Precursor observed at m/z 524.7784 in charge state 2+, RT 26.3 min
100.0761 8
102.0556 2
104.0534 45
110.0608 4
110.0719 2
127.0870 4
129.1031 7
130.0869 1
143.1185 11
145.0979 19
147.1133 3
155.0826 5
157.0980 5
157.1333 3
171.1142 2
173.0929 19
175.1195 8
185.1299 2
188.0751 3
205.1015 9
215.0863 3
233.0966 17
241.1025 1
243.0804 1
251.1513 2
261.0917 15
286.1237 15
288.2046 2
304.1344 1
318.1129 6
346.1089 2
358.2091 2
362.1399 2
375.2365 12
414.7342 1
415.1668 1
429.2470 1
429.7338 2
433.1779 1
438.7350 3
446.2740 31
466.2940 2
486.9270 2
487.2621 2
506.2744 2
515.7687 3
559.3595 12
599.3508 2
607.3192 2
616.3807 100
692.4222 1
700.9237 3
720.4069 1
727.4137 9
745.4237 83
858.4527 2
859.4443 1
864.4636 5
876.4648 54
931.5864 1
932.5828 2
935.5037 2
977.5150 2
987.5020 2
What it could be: {"ATMEGLASLR": "near certain"}
Chemical formula: C43H77N13O15S
Precursor error: +3.8 ppm
Intensity explained: 88%
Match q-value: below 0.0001
Protein match: Small ribosomal subunit protein uS5 (rpsE, A0A4P6HNS7)
Protein positions: 137-146
Neutral mass: 1047.542 Da
Order taken from the database: none
Fragment annotation: 102.06 Imm-E, 104.05 Imm-M, 143.12 internal GL-CO, 145.10 a2, 155.08 b2-H2O, 157.13 internal LA-CO, 171.11 internal GL, 173.09 b2, 175.12 y1, 185.13 internal LA, 205.10 internal TM-CO, 215.09 internal TM-H2O, 233.10 internal TM, 243.08 internal ME-H2O, 261.09 internal ME, 286.12 b3-H2O, 288.20 y2, 304.13 b3, 318.11 internal MEG, 358.21 y3-NH3, 362.14 internal TME, 375.24 y3, 415.17 b4-H2O, 429.25 y4-NH3, 429.73 y8-H2O++, 433.18 b4, 438.74 y8++, 446.27 y4, 515.77 p-H2O++, 559.36 y5, 599.35 y6-NH3, 616.38 y6, 727.41 y7-H2O, 745.42 y7, 858.45 y8-H2O, 859.44 y8-NH3, 876.46 y8, 977.52 y9

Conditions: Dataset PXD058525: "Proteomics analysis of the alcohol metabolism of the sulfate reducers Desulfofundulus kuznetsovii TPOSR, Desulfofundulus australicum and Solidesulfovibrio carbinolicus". Experimental condition: material: cells; genotype: wild type; treatment: electron donor: methanol; dose: 20 mM; medium: sulfate basal medium with cobalt and vitamin B12; time: mid-exponential phase. The protease used was trypsin. Setup: Orbitrap Exploris 480, HCD.